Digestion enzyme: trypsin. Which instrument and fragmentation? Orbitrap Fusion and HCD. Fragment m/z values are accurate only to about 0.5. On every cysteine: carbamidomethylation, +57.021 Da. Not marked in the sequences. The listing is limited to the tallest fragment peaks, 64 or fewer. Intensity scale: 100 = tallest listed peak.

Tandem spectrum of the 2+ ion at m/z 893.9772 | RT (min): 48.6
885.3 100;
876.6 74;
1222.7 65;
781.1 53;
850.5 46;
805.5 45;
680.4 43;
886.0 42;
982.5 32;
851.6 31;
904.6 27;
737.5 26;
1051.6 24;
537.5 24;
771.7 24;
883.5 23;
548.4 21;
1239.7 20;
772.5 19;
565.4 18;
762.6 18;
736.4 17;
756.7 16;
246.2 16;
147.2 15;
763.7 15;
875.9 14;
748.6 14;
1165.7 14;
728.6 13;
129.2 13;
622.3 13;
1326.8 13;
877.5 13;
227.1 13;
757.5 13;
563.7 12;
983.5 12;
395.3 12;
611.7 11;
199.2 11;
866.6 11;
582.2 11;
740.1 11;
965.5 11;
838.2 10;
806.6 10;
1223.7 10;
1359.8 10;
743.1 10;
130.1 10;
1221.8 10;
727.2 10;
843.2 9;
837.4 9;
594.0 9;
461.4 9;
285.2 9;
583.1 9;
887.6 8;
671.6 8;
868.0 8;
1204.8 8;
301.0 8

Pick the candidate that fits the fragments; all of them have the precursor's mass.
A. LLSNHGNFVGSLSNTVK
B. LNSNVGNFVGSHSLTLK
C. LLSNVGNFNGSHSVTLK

LLSNHGNFVGSLSNTVK, candidate A. Matched b and y ions stand at 27 for A, 2 for B and 8 for C.

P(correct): 99%
Marked peaks:
  129.2 y1-H2O
  147.2 y1
  199.2 a2
  227.1 b2
  246.2 y2
  461.4 y4
  548.4 y5
  565.4 b5
  622.3 b6
  680.4 y13 2+
  736.4 b7
  737.5 y14 2+
  748.6 y7
  781.1 y15 2+
  805.5 y8
  806.6 y8 13C
  883.5 b8
  885.3 p-H2O 2+
  904.6 y9
  965.5 b9-NH3
  982.5 b9
  983.5 b9 13C
  1051.6 y10
  1165.7 y11
  1222.7 y12
  1223.7 y12 13C
  1239.7 b12
  1326.8 b13
  1359.8 y13